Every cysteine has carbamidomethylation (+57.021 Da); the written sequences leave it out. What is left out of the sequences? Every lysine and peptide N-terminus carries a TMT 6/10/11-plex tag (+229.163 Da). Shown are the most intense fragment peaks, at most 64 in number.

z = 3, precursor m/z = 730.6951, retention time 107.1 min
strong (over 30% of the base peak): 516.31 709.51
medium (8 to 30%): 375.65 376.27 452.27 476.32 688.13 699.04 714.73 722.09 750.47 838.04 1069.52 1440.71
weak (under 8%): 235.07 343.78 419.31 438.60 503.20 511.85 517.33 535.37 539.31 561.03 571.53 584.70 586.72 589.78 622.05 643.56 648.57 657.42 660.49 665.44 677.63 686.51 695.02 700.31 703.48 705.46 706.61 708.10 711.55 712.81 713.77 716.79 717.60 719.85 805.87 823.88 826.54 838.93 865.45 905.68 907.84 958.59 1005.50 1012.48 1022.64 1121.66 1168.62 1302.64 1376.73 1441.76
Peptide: SPM[+15.9949]VSFGAVGFDPHPPM[+15.9949]R
Probability: 0.99
Mods: oxidation on M3 and oxidation on M17 | Chemical formula: C95[13C]4H149N24[15N]O27S2 | Calculated monoisotopic mass: 2189.0601 Da | Error: +1.6 ppm | Explained intensity: 35% | Bonds covered: 9 of 17 | Taxon: Homo sapiens | Precursor neutral mass: 2189.063 Da | Order taken from the database: S1-V4, F6-A8, P13-H14, P16-R18
Peak assignments: 375.65 = y6++, 419.31 = y3, 516.31 = y4, 517.33 = y4 M+1, 535.37 = y9++, 660.49 = b4, 722.09 = y13++, 750.47 = y6, 838.04 = b14++, 865.45 = y7, 1012.48 = y8, 1022.64 = b8, 1069.52 = y9, 1121.66 = b9, 1168.62 = y10, 1440.71 = b12, 1441.76 = b12 M+1

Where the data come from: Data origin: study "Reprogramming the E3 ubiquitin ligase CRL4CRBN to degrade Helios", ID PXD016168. The biological material was derived from Homo sapiens. The sample: run type: fraction series; strain: Jurkat; material: cells; health: T-cell acute lymphoblastic leukemia cell line; time: 4 hours; tmt channels: vehicle (DMSO) x3, ALV1 1 µM, ALV2 1 µM; fraction: 22. Digest: trypsin. Fragment spectra were generated by CID and measured on Orbitrap Fusion Lumos. The fragment scans are low resolution (about ±0.5 m/z).